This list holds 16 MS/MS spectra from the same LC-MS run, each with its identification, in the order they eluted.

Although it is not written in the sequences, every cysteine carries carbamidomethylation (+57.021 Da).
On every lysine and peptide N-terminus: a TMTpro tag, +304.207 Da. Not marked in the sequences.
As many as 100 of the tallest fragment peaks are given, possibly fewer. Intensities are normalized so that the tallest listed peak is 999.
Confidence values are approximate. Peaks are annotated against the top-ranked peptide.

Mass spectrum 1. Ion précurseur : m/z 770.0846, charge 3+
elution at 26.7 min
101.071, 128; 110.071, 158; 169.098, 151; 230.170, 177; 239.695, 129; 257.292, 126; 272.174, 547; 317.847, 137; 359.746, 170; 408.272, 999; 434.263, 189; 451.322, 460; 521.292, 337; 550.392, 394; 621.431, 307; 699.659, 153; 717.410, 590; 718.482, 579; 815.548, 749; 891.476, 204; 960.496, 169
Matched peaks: y(1)+ (451.322) | y(2)+ (550.392) | y(3)+ (621.431) | y(4)+ (718.482) | y(4)++ (359.746) | y(5)+ (815.548) | y(5)++ (408.272) | b(1)+ (434.263) | b(2)+ (521.292) | b(4)+ (717.410) | b(6)+ (891.476) | b(7)-H2O+ (960.496) | int PA (169.098) | Imm-Q (101.071)
Best candidate: ESPVSSSSGNQEPPAVK (99%)
Calculated monoisotopic mass: 2307.2203 Da
Error: +5.0 ppm
Intensity explained: 79%
Species: Mus musculus
Order taken from the database: P3-V4, S7-E12

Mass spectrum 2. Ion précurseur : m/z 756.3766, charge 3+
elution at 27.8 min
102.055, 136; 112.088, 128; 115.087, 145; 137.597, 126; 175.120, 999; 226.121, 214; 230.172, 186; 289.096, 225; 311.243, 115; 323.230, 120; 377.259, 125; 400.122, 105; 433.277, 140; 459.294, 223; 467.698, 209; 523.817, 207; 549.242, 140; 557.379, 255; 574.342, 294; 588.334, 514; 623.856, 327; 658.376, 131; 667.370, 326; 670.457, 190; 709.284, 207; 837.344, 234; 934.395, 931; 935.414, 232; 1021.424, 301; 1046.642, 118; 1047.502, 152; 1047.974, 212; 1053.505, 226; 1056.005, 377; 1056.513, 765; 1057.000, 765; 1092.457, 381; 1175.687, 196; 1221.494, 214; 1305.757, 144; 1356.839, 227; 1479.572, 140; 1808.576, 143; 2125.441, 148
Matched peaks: y(1)+ (175.120) | y(4)+ (549.242) | y(5)+ (709.284) | y(6)+ (837.344) | y(7)+ (934.395) | y(7)++ (467.698) | y(8)+ (1021.424) | y(9)+ (1092.457) | y(10)+ (1221.494) | y(12)+ (1479.572) | b(5)++ (459.294) | b(6)++ (523.817) | b(7)++ (588.334) | b(8)++ (623.856) | b(9)++ (667.370) | b(2)-NH3+ (557.379) | b(3)-NH3+ (670.457) | int PQ (226.121) | int QC (289.096) | Imm-E (102.055) | Imm-R-NH3 (112.088)
Best candidate: RILTEEEASPQCQMDR (99%)
Calculated monoisotopic mass: 2266.1007 Da
Error: +3.2 ppm
Intensity explained: 56%
Species: Mus musculus
Order taken from the database: R1-T4, Q13-D15

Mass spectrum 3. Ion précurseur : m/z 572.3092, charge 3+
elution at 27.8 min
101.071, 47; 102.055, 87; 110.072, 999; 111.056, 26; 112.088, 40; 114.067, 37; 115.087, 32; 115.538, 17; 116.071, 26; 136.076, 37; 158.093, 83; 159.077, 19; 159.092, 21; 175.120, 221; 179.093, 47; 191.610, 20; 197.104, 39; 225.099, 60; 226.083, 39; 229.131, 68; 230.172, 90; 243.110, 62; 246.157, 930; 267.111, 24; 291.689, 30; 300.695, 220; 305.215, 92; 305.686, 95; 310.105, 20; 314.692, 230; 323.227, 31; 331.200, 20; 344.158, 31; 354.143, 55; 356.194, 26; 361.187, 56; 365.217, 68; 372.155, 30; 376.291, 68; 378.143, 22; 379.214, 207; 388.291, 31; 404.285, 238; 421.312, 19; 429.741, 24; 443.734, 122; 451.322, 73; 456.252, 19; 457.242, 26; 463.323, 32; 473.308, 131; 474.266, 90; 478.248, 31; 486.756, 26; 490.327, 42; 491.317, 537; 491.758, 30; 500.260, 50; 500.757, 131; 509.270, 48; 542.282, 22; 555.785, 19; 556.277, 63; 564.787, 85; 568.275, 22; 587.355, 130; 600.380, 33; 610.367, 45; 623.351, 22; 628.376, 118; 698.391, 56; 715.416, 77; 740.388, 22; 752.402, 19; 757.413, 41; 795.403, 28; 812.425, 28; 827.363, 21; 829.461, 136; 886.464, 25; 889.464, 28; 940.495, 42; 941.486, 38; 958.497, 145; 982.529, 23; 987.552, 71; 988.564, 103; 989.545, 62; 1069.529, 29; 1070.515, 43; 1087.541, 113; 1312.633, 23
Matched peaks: y(1)+ (175.120) | y(2)+ (246.157) | y(3)+ (361.187) | y(4)+ (474.266) | y(5)+ (587.355) | y(6)+ (715.416) | y(7)+ (829.461) | y(8)+ (958.497) | y(9)+ (1087.541) | b(1)+ (404.285) | b(2)+ (491.317) | b(3)+ (628.376) | b(3)++ (314.692) | b(4)+ (757.413) | b(4)++ (379.214) | b(5)+ (886.464) | b(5)++ (443.734) | b(6)++ (500.757) | b(7)++ (564.787) | y(1)-NH3+ (158.093) | y(2)-NH3+ (229.131) | y(3)-NH3+ (344.158) | y(4)-NH3+ (457.242) | y(6)-NH3+ (698.391) | y(7)-NH3+ (812.425) | y(8)-H2O+ (940.495) | y(9)-H2O+ (1069.529) | y(9)-NH3+ (1070.515) | b(2)-H2O+ (473.308) | b(3)-H2O+ (610.367) | b(3)-H2O++ (305.686) | b(6)-H2O++ (491.758) | b(7)-H2O++ (555.785) | b(7)-NH3++ (556.277) | a(1)+ (376.291) | a(2)+ (463.323) | a(3)+ (600.380) | int SH-CO (197.104) | int SH (225.099) | int NQ (243.110) | int HE (267.111) | int SHE (354.143) | int NQL (356.194) | int ENQ (372.155) | Imm-Q (101.071) | Imm-E (102.055) | Imm-H (110.072) | Imm-R-NH3 (112.088) | cleaved tag (305.215)
Best candidate: VSHEENQLLDAR (99%)
Calculated monoisotopic mass: 1713.8971 Da
Error: +5.1 ppm
Intensity explained: 78%
Order taken from the database: none

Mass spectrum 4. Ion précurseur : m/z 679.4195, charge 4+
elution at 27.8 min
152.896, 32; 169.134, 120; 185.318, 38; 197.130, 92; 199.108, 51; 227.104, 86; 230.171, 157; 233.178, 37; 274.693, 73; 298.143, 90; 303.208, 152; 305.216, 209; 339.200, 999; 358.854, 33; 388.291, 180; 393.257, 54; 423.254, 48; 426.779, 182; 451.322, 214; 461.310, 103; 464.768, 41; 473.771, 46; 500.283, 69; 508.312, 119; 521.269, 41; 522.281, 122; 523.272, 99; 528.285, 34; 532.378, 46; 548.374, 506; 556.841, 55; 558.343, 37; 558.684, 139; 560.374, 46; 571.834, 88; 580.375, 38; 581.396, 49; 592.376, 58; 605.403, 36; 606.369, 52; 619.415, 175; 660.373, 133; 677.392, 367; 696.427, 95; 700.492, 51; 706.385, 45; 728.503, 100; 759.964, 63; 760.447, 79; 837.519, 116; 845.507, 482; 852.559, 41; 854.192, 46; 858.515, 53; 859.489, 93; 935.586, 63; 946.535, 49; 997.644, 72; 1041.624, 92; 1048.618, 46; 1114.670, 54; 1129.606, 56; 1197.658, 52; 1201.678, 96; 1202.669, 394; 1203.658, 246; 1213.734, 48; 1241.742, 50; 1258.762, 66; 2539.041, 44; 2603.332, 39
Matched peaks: y(1)+ (451.322) | y(2)+ (548.374) | y(2)++ (274.693) | y(3)+ (619.415) | y(5)+ (845.507) | y(5)++ (423.254) | y(7)+ (1041.624) | b(1)+ (461.310) | b(3)+ (677.392) | b(3)++ (339.200) | b(6)+ (946.535) | b(6)++ (473.771) | b(8)++ (571.834) | b(10)++ (837.519) | b(10)+++ (558.684) | b(12)++ (935.586) | b(14)++ (1048.618) | b(3)-NH3+ (660.373) | b(6)-H2O++ (464.768) | int PV-CO (169.134) | int PV (197.130) | int TP (199.108) | int PE (227.104) | int PEA (298.143) | int VK (532.378) | int PVVK (728.503) | cleaved tag (305.216)
Best candidate: RTDPATPVVKPVPEAPK (99%)
Calculated monoisotopic mass: 2713.6312 Da
Error: +6.5 ppm
Intensity explained: 57%
Species: Mus musculus
Order taken from the database: T2-D3, P4-T6, P7-V8, V9-K10, P11-V12, P13-E14

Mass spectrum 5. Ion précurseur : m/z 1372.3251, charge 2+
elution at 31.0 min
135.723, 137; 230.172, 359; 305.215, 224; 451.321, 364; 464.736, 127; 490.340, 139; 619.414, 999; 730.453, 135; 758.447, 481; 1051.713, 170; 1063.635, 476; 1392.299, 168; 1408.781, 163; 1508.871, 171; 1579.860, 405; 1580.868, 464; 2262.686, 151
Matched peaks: y(1)+ (451.321) | y(3)+ (619.414) | y(4)+ (1051.713) | b(4)+ (758.447) | b(12)+ (1579.860) | a(4)+ (730.453) | cleaved tag (305.215) | b(12)+ iso1 (1580.868)
Best candidate: ARPEPNPVIEGDLKPAK (90%)
Calculated monoisotopic mass: 2742.6214 Da
Error: +5.2 ppm
Intensity explained: 63%
Species: Mus musculus
Order taken from the database: A1-E4, P5-D12, P15-A16

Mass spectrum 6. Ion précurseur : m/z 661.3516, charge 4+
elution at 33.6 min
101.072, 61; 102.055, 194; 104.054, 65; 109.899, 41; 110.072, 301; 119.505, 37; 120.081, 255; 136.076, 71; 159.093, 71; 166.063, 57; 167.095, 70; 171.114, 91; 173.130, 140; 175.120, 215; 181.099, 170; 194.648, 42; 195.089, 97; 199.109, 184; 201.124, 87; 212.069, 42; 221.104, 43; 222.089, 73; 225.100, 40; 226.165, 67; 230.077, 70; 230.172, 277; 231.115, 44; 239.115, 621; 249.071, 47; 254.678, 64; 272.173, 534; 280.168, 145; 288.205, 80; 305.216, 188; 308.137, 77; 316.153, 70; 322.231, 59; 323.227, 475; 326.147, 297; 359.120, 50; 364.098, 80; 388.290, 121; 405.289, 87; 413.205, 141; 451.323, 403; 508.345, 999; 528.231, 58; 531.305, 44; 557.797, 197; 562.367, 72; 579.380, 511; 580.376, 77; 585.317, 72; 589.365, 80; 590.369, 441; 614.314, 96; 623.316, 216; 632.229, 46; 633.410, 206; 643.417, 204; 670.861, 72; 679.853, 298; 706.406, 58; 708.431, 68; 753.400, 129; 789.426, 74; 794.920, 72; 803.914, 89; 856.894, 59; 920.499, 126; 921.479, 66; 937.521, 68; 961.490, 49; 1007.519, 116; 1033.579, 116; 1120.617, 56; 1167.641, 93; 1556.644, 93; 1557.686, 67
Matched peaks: y(1)+ (451.323) | y(1)++ (226.165) | y(2)+ (508.345) | y(2)++ (254.678) | y(3)+ (579.380) | y(4)+ (708.431) | b(8)++ (557.797) | b(9)++ (623.316) | b(10)++ (679.853) | b(11)++ (753.400) | b(12)++ (803.914) | b(9)-H2O++ (614.314) | b(10)-H2O++ (670.861) | b(12)-H2O++ (794.920) | int TVD (316.153) | int DNE (359.120) | Imm-Q (101.072) | Imm-E (102.055) | Imm-M (104.054) | Imm-H (110.072) | Imm-F (120.081) | cleaved tag (305.216)
Best candidate: THSPQTSAMLFTVDNEAGK (99%)
Calculated monoisotopic mass: 2641.3667 Da
Error: +4.0 ppm
Intensity explained: 39%
Species: Mus musculus
Order taken from the database: T1-A8, V13-N15

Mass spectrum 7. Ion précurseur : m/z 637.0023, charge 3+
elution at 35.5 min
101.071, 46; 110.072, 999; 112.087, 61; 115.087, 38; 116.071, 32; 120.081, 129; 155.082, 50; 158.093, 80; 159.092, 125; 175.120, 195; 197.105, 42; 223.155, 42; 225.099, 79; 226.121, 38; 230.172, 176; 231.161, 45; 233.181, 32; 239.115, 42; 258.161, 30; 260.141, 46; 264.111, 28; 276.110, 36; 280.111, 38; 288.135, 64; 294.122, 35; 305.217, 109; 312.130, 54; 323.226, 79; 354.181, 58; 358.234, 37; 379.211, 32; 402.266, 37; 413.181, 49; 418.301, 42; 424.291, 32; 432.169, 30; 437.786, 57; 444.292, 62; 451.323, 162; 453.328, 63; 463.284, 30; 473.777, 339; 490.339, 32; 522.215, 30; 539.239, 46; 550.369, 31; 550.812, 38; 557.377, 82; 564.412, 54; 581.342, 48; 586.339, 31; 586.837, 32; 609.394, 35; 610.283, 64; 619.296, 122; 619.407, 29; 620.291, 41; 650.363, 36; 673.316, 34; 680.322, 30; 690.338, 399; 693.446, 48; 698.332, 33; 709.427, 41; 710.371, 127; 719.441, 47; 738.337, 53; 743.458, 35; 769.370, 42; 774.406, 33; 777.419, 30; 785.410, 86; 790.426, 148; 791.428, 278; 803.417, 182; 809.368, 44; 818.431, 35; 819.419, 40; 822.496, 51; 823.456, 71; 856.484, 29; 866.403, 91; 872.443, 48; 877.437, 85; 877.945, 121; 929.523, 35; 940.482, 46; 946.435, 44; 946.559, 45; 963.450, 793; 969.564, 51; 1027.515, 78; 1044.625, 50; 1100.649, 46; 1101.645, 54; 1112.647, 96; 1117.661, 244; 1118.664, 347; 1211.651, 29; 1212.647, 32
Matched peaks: y(1)+ (175.120) | y(3)+ (379.211) | y(4)+ (539.239) | y(5)+ (610.283) | y(6)+ (738.337) | y(7)+ (809.368) | y(8)+ (866.403) | y(9)+ (963.450) | b(1)++ (231.161) | b(5)+ (946.559) | b(5)++ (473.777) | b(7)++ (550.812) | b(8)++ (586.339) | b(9)++ (650.363) | y(1)-NH3+ (158.093) | y(4)-NH3+ (522.215) | y(9)-NH3+ (946.435) | b(2)-NH3+ (557.377) | b(3)-NH3+ (743.458) | b(5)-NH3+ (929.523) | int PGA (226.121) | int PGAQ (354.181) | Imm-Q (101.071) | Imm-R-NH3 (112.087) | Imm-F (120.081) | Imm-W (159.092) | cleaved tag (305.217) | b(8)++ iso1 (586.837)
Best candidate: RLWADPGAQACFGR (99%)
Calculated monoisotopic mass: 1907.9749 Da
Error: +5.3 ppm
Intensity explained: 31%
Species: Mus musculus
Order taken from the database: L2-D5, F12-G13

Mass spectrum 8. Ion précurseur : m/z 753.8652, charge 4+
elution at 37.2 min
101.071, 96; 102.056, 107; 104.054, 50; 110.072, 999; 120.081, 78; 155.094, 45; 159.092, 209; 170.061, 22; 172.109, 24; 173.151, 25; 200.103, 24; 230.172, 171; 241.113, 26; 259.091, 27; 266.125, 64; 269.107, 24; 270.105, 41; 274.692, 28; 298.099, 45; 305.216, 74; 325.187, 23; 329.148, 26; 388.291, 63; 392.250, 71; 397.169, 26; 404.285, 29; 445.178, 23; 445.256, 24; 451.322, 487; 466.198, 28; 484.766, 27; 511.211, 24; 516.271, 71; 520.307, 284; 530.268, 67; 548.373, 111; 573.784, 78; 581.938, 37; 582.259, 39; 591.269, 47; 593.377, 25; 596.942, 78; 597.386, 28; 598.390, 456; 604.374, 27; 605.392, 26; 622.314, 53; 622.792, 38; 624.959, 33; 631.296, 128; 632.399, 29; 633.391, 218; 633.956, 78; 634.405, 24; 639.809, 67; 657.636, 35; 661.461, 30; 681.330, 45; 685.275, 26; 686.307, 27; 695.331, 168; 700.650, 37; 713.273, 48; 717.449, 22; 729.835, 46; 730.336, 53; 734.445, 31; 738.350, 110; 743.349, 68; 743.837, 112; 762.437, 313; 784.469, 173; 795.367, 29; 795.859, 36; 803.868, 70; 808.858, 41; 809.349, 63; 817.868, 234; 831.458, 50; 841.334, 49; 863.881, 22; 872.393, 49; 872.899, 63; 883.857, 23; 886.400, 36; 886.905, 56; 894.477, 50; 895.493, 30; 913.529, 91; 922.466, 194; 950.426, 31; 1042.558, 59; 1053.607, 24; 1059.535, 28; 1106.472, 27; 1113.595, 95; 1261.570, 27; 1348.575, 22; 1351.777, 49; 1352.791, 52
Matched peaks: y(1)+ (451.322) | y(2)+ (598.390) | y(3)+ (784.469) | y(5)+ (1042.558) | y(6)+ (1113.595) | b(1)+ (392.250) | b(2)+ (520.307) | b(3)+ (633.391) | b(4)+ (762.437) | b(5)+ (922.466) | b(6)+ (1059.535) | b(6)++ (530.268) | b(7)++ (573.784) | b(8)++ (631.296) | b(9)++ (695.331) | b(11)++ (817.868) | b(12)++ (886.400) | b(12)+++ (591.269) | b(13)++ (950.426) | b(13)+++ (633.956) | b(14)+++ (657.636) | b(15)+++ (700.650) | b(10)-H2O++ (743.349) | b(10)-NH3++ (743.837) | b(11)-H2O++ (808.858) | b(11)-NH3++ (809.349) | b(16)-NH3++ (1106.472) | a(3)+ (605.392) | a(4)+ (734.445) | a(5)+ (894.477) | int QA-CO (172.109) | int QA (200.103) | int MH-CO (241.113) | int EE (259.091) | int HQ (266.125) | int MH (269.107) | int CH-CO (270.105) | int CH (298.099) | int QAE (329.148) | int MHQ (397.169) | int EEW (445.178) | int QNMH (511.211) | Imm-Q (101.071) | Imm-E (102.056) | Imm-M (104.054) | Imm-H (110.072) | Imm-F (120.081) | Imm-W (159.092) | cleaved tag (305.216) | b(12)++ iso1 (886.905)
Best candidate: SQLECHSDQNMHQAEEWFK (99%)
Calculated monoisotopic mass: 3011.4151 Da
Error: +5.5 ppm
Intensity explained: 72%
Species: Mus musculus
Order taken from the database: N10-M11

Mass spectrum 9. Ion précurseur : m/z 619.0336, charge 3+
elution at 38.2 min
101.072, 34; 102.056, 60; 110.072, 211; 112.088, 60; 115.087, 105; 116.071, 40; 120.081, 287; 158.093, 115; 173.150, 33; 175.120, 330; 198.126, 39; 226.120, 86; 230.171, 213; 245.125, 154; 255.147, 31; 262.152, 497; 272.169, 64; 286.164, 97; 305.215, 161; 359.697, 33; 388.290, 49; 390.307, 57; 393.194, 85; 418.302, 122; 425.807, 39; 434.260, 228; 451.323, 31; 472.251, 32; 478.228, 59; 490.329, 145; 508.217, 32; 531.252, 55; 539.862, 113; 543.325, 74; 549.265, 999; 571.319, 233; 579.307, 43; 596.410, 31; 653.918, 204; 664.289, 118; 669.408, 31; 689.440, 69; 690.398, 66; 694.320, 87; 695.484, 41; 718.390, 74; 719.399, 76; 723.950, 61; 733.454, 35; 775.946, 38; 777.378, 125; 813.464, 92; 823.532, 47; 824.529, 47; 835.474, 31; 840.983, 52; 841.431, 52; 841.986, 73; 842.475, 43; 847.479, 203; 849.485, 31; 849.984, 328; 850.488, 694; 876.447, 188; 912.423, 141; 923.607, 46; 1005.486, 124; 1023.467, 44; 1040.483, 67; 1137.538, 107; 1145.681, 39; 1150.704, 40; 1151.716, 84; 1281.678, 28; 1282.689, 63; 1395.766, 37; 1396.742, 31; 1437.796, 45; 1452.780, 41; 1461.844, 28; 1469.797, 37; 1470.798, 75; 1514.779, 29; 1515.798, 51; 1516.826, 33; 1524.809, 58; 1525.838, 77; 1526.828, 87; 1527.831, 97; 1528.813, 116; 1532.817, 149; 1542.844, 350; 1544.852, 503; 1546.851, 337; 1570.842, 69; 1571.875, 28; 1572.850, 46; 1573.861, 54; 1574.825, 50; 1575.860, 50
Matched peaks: y(1)+ (175.120) | y(2)+ (262.152) | y(4)+ (478.228) | y(5)+ (549.265) | y(6)+ (664.289) | y(7)+ (777.378) | y(8)+ (876.447) | y(9)+ (1005.486) | y(10)+ (1437.796) | y(10)++ (719.399) | b(1)+ (418.302) | b(2)++ (425.807) | b(3)++ (490.329) | b(4)++ (539.862) | b(5)++ (596.410) | b(6)++ (653.918) | b(7)++ (689.440) | b(10)++ (840.983) | y(1)-NH3+ (158.093) | y(2)-NH3+ (245.125) | y(5)-H2O+ (531.252) | b(8)-H2O++ (723.950) | a(1)+ (390.307) | Imm-E (102.056) | Imm-R-NH3 (112.088) | cleaved tag (305.215)
Best candidate: LKEVLDASESR (99%)
Calculated monoisotopic mass: 1854.0708 Da
Error: +4.4 ppm
Intensity explained: 36%
Species: Mus musculus
Order taken from the database: S8-E9
Further peaks fit a co-eluting peptide: EHFPQAFSVDMSR/3 at m/z 618.98, with y(3)+ (393.194) | y(4)+ (508.217) | b(2)+ (571.319) | y(6)+ (694.320) | b(3)+ (718.390) | y(8)+ (912.423) | y(9)+ (1040.483) | y(10)+ (1137.538)

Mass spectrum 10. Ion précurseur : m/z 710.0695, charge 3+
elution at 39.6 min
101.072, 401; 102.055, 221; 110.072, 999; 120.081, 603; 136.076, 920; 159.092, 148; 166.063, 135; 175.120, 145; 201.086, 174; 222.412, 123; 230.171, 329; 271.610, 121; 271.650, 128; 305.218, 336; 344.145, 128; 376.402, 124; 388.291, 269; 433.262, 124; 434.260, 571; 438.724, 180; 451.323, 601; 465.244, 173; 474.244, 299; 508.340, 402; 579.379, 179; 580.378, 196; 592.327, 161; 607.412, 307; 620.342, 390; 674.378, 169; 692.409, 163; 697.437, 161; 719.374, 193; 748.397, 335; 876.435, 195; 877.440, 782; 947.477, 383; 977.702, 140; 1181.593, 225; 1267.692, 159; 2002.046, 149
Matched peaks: y(1)+ (451.323) | y(2)+ (508.340) | y(3)+ (607.412) | b(5)+ (674.378) | b(7)+ (876.435) | b(8)+ (947.477) | b(10)+ (1181.593) | Imm-Q (101.072) | Imm-Y (136.076) | cleaved tag (305.218)
Best candidate: GPGGTSDAYAVIQVGK (90%)
Calculated monoisotopic mass: 2127.1821 Da
Error: +2.1 ppm
Intensity explained: 33%
Species: Mus musculus
Order taken from the database: G1-T5, S6-D7, Y9-A10, V11-Q13

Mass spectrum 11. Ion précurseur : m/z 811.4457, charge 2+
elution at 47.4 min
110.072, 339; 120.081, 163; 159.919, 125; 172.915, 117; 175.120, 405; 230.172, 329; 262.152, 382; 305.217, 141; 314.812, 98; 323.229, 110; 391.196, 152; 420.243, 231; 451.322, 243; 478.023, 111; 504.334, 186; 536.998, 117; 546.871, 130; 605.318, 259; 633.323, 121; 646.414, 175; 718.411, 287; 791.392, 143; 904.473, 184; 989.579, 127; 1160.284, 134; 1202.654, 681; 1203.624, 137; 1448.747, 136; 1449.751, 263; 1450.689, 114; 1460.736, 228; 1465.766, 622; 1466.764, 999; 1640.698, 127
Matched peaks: y(1)+ (175.120) | y(2)+ (262.152) | y(3)+ (391.196) | y(5)+ (633.323) | y(7)+ (791.392) | y(8)+ (904.473) | y(11)+ (1202.654) | b(1)+ (420.243) | b(3)+ (605.318) | b(4)+ (718.411) | cleaved tag (305.217)
Best candidate: DNALLSAIEESR (99%)
Calculated monoisotopic mass: 1620.8644 Da
Error: +7.7 ppm
Intensity explained: 37%
Species: Mus musculus
Order taken from the database: N2-A3, S6-A7, I8-E9

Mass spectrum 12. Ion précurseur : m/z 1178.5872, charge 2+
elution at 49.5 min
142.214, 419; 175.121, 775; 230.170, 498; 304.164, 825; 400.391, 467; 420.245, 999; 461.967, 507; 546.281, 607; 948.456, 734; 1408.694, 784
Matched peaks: y(1)+ (175.121) | y(2)+ (304.164) | y(4)+ (546.281) | y(12)+ (1408.694) | b(1)+ (420.245) | b(6)+ (948.456)
Best candidate: DLGDQDVSNSFTQVLEER (90%)
Calculated monoisotopic mass: 2355.1515 Da
Error: +3.5 ppm
Intensity explained: 71%
Species: Mus musculus
Order taken from the database: L2-D6, V7-V14, L15-E16

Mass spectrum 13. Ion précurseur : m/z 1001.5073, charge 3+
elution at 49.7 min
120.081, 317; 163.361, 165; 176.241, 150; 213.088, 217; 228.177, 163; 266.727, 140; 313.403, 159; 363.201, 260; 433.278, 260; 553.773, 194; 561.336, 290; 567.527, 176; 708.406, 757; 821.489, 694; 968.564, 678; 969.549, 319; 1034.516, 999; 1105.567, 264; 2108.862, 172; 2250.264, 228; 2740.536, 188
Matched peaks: y(3)+ (363.201) | y(10)+ (1034.516) | y(11)+ (1105.567) | b(1)+ (433.278) | b(2)+ (561.336) | b(3)+ (708.406) | b(4)+ (821.489) | b(5)+ (968.564) | int PD (213.088) | Imm-F (120.081)
Best candidate: QQFIFPDISACSQAAPLSSTADSTR (90%)
Calculated monoisotopic mass: 3001.4776 Da
Error: +7.5 ppm
Intensity explained: 70%
Species: Mus musculus
Order taken from the database: P6-A14, P16-D22, S23-R25

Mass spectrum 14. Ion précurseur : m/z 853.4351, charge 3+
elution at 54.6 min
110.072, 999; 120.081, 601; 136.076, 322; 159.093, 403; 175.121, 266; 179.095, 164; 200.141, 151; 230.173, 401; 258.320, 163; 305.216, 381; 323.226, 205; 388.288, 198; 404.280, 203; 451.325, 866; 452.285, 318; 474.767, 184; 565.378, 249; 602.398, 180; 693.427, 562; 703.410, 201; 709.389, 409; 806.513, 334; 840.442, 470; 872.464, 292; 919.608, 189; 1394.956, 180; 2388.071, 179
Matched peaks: y(1)+ (175.121) | y(6)+ (840.442) | b(1)+ (452.285) | b(2)+ (565.378) | b(3)+ (693.427) | b(4)+ (806.513) | b(5)+ (919.608) | Imm-H (110.072) | Imm-F (120.081) | Imm-Y (136.076) | cleaved tag (305.216)
Best candidate: FLQLLCEGHNSDFQNYLR (90%)
Calculated monoisotopic mass: 2557.2708 Da
Error: +4.9 ppm
Intensity explained: 52%
Species: Mus musculus
Order taken from the database: C6-D12, F13-L17

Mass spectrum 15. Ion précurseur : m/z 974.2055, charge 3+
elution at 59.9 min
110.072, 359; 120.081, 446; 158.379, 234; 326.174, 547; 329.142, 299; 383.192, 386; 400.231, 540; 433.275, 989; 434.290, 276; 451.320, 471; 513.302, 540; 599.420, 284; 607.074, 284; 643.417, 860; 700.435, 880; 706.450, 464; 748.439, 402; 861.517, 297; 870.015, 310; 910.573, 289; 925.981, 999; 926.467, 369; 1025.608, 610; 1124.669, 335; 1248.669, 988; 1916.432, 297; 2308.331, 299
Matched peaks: y(1)+ (451.320) | y(4)+ (706.450) | b(1)+ (433.275) | b(3)+ (643.417) | b(4)+ (700.435) | b(6)+ (910.573) | b(7)+ (1025.608) | b(8)+ (1124.669) | y(1)-NH3+ (434.290) | b(2)-NH3+ (513.302) | int PID (326.174) | int GPID (383.192) | Imm-F (120.081)
Best candidate: QPLGPIDVLFLSGGTDGQDGPTK (90%)
Calculated monoisotopic mass: 2919.5839 Da
Error: +3.7 ppm
Intensity explained: 54%
Species: Mus musculus
Order taken from the database: P2-L3, P5-I6, L9-D19, G20-T22

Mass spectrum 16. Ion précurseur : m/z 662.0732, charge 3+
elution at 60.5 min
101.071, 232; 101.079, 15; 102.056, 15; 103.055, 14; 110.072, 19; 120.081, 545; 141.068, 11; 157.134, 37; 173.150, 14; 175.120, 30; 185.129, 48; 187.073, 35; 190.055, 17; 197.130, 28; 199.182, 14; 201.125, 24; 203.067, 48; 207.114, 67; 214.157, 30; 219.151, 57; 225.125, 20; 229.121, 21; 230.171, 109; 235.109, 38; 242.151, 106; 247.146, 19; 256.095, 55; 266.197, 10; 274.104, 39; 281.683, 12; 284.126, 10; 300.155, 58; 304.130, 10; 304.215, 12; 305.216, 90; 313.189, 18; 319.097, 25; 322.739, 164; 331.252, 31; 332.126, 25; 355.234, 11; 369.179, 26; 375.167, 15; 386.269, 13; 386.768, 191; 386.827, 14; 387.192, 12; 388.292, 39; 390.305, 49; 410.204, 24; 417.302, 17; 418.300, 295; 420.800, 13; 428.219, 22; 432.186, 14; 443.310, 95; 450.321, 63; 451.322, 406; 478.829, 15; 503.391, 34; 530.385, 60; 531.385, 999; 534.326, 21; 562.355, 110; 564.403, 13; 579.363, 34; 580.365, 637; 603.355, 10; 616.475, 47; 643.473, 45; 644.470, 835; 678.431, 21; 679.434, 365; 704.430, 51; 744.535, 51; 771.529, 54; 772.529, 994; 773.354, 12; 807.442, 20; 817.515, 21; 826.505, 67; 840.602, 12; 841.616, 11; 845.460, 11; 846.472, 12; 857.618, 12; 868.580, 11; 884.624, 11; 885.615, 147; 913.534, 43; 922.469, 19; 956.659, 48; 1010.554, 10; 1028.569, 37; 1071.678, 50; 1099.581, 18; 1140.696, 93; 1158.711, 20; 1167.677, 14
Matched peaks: y(1)+ (451.322) | y(2)+ (580.365) | y(3)+ (679.434) | y(4)+ (826.505) | y(5)+ (913.534) | y(6)+ (1028.569) | b(1)+ (418.300) | b(2)+ (531.385) | b(3)+ (644.470) | b(4)+ (772.529) | b(5)+ (885.615) | b(6)+ (956.659) | b(7)+ (1071.678) | b(8)+ (1158.711) | y(2)-H2O+ (562.355) | y(2)-H2O++ (281.683) | y(6)-H2O+ (1010.554) | b(5)-NH3+ (868.580) | b(8)-H2O+ (1140.696) | a(1)+ (390.305) | a(2)+ (503.391) | a(3)+ (616.475) | a(4)+ (744.535) | a(5)+ (857.618) | int LA-CO (157.134) | int LA (185.129) | int AD (187.073) | int VE-CO (201.125) | int DS (203.067) | int SF-CO (207.114) | int IQ-CO (214.157) | int FV-CO (219.151) | int VE (229.121) | int SF (235.109) | int IQ (242.151) | int FV (247.146) | int ADS-H2O (256.095) | int ADS (274.104) | int LAD (300.155) | int QLA (313.189) | int LIQ (355.234) | int LADS (387.192) | int QLAD (428.219) | Imm-Q (101.071) | Imm-E (102.056) | Imm-F (120.081) | cleaved tag (305.216)
Best candidate: LLIQLADSFVEK (99%)
Calculated monoisotopic mass: 1983.1902 Da
Error: +3.8 ppm
Intensity explained: 81%
Species: Mus musculus
Order taken from the database: none

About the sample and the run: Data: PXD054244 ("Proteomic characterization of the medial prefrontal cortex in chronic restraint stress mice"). The sample material stems from Mus musculus. Digestion: trypsin. Spectrometer: Orbitrap Fusion Lumos.